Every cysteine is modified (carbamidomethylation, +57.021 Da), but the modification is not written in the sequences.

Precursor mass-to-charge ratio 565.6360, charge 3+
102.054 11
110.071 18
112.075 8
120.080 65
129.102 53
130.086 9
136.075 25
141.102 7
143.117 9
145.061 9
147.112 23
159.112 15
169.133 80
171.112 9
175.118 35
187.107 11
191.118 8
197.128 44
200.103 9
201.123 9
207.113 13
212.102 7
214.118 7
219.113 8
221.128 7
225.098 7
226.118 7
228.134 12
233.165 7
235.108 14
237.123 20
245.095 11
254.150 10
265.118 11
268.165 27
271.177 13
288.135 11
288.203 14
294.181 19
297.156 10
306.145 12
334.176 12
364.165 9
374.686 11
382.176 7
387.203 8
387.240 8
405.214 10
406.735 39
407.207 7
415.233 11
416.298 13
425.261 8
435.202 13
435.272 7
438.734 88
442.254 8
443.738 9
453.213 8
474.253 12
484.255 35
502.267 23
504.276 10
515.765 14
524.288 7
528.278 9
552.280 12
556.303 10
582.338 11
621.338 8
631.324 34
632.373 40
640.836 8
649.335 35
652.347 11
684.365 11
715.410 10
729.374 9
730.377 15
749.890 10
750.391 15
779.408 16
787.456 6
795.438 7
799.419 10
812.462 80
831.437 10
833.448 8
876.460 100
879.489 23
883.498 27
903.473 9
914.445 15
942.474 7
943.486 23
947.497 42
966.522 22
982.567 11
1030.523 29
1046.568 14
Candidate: PVAFSFVAPM[Oxidation]SELRK (99%)
Bonds covered: 12 of 14; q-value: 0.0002; Protein: Large ribosomal subunit protein bL25 (rplY, A0A2M8TU77); Position in protein: 42-56; Taxon: Prevotella intermedia; Observed mass: 1693.886 Da
Fragment matches: 876.460 -> y7, 438.734 -> y7²⁺, 812.462 -> y7-CH4SO, 169.133 -> a2, 120.080 -> Imm-F, 129.102 -> y1-H2O, 197.128 -> b2, 947.497 -> y8, 632.373 -> y5, 406.735 -> y7-CH4SO²⁺, 484.255 -> b5-H2O, 649.335 -> b6, 631.324 -> b6-H2O, 883.498 -> y8-CH4SO, 268.165 -> b3, 147.112 -> y1, 502.267 -> b5, 779.408 -> y6, 750.391 -> y13²⁺ 13C, 235.108 -> int(FS), 1046.568 -> y9, 416.298 -> y3, 207.113 -> int(FS-CO), 306.145 -> int(AFS), 474.253 -> y8²⁺, 334.176 -> int(SFV), 982.567 -> y9-CH4SO, 102.054 -> Imm-E, 288.135 -> int(AFS-H2O), 245.095 -> int(PM[Oxidation]), 415.233 -> b4, 405.214 -> int(VAFS), 749.890 -> y13²⁺, 799.419 -> y14²⁺, 715.410 -> y6-CH4SO, 364.165 -> int(FSF-H2O), 130.086 -> y1-NH3, 171.112 -> int(VA), 143.117 -> int(VA-CO), 640.836 -> y11²⁺, 387.240 -> a4, 219.113 -> int(AF), 191.118 -> int(AF-CO), 453.213 -> int(AFSF), 621.338 -> a6, 442.254 -> y8-CH4SO²⁺, 382.176 -> int(FSF)

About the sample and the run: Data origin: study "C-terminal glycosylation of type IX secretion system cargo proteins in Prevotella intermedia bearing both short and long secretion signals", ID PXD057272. Biological source: Prevotella intermedia ATCC 25611 = DSM 20706. The sample: strain: ATCC 25611; medium: brain-heart infusion and tryptic soy broth with hemin, vitamin K and cysteine; time: 24 h growth. Digestion: trypsin. Run on Orbitrap Fusion Lumos.